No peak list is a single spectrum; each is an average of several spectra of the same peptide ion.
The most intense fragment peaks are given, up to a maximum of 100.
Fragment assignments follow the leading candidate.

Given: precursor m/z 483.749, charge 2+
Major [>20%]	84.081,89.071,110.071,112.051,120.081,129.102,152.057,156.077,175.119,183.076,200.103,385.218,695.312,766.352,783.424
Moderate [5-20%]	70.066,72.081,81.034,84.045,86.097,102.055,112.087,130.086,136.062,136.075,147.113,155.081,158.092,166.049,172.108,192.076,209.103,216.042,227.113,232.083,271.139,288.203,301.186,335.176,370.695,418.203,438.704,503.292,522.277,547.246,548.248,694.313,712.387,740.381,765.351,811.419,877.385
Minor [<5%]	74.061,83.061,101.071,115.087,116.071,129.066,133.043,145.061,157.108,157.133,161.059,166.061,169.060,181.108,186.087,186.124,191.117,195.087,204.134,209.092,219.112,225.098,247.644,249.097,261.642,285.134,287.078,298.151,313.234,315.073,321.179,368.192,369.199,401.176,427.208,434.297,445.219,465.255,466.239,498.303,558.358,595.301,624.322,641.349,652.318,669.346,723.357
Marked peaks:
86.10: L/I immonium
110.07: H immonium
112.09: R-NH3 immonium
120.08: F immonium
156.08: y1
209.10: y2-H2O
227.11: y2
261.64: b4^2
298.15: y3
335.18: b5^2
368.19: b3-NH3
370.70: b6^2
385.22: b3
427.21: y4-H2O
445.22: y4
522.28: b4
641.35: a5
652.32: b5-NH3
669.35: b5
712.39: a6
723.36: b6-NH3
740.38: b6
783.42: a7
811.42: b7
Rank 1: RLDHFAAH (prob. 0.99)
PTMs: none
Theoretical neutral mass: 965.4831 Da
Matched intensity: 34%
Source protein: Uronate isomerase (uxaC, P0A8G3)
Residues whose order the peaks leave open: R1-D3

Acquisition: Species sampled: Escherichia coli. The fragments were produced by HCD.